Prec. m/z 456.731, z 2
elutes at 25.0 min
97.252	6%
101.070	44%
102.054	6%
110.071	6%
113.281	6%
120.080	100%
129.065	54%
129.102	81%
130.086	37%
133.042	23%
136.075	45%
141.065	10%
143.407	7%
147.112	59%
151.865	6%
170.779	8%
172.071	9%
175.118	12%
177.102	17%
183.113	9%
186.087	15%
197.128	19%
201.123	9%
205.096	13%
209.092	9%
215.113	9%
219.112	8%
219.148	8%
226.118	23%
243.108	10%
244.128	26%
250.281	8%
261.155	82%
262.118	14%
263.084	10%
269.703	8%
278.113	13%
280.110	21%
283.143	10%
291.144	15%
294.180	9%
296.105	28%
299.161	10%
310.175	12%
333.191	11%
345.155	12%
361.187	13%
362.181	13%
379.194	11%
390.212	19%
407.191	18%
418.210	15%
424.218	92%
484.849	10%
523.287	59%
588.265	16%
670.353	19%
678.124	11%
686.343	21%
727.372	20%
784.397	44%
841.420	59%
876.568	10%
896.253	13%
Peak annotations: 147.112 is y1 +K, 261.155 is y2 +N, 424.218 is y3 +Y, 523.287 is y4 +V, 670.353 is y5 +F, 727.372 is y6 +G, 784.397 is y7 +G, 841.420 is y8 +G, 129.065 is b2 +AG, 186.087 is b3 +G, 243.108 is b4 +G, 129.102 is y1-H2O, 130.086 is y1-NH3, 244.128 is y2-NH3, 407.191 is y3-NH3, 101.070 is a2, 215.113 is a4, 172.071 is internal GGG, 177.102 is internal GF-CO, 205.096 is internal GF, 262.118 is internal GGF, 278.113 is internal YN, 361.187 is internal GGFV, 120.080 is F immonium, 136.075 is Y immonium
Proposed peptide: AGGGFVYNK
How sure: 0.99
Modifications: none; Elemental formula: C42H61N11O12; Calculated monoisotopic mass: 911.4501 Da; Bonds covered: 8 of 8; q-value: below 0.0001; Source protein: NUDIX hydrolase (Fjoh_2605, A5FGN9); Position in protein: 71-79; Species: Flavobacterium johnsoniae; Neutral mass: 911.447 Da; Residues whose order the peaks leave open: none

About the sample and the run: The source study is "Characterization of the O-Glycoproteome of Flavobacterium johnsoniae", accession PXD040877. Material from Flavobacterium johnsoniae UW101 was analysed. Experimental condition: strain: UW101; extract: SDS-PAGE gel bands, trypsin digest. Proteins were subjected to digestion with trypsin. For these measurements the instrument was Orbitrap Fusion Lumos.